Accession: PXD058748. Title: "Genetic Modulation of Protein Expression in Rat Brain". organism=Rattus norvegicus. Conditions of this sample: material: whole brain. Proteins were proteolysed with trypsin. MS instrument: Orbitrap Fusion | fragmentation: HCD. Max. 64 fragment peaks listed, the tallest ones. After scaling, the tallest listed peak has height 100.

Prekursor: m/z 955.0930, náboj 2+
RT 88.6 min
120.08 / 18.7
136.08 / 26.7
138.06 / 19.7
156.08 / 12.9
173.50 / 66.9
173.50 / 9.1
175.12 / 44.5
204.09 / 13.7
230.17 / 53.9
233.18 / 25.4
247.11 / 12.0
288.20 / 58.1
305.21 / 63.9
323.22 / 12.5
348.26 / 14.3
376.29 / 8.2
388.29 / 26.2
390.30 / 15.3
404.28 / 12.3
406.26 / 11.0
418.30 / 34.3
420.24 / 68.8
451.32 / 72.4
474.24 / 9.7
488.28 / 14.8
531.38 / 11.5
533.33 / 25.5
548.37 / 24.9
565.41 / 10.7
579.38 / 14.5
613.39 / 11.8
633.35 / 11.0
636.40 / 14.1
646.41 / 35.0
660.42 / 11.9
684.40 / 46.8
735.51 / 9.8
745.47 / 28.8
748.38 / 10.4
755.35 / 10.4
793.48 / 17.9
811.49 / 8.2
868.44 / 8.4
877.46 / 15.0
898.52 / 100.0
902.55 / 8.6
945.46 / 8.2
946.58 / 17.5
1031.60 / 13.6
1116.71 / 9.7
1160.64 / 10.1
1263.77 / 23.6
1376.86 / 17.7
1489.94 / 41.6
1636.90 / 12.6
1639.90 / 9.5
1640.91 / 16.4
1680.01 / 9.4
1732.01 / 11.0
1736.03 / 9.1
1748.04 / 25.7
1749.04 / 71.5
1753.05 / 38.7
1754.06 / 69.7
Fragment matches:
y1: 175.12
y2: 288.20
y4: 488.28
y6: 684.40
y7: 1116.71
y8: 1263.77
y9: 1376.86
y10: 1489.94
y10(2+): 745.47
b1: 420.24
b2: 533.33
b3: 646.41
b4: 793.48
b5(2+): 613.39
b9(2+): 811.49
prec-NH3(2+): 946.58
Imm-F: 120.08
intact tag: 305.21
Sequence: (tmtpro)-DLLFK(tmtpro)PVAELR [high, 99%]
Chemical formula: C77[13C]14H151N17[15N]4O22
Theoretical neutral mass: 1908.1694 Da
Precursor error: +1.1 ppm
Explained intensity: 35%
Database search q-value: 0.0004
Protein match: ATP-dependent 6-phosphofructokinase, platelet type (Pfkp, P47860)
Protein positions: 726-736
Neutral mass: 1908.171 Da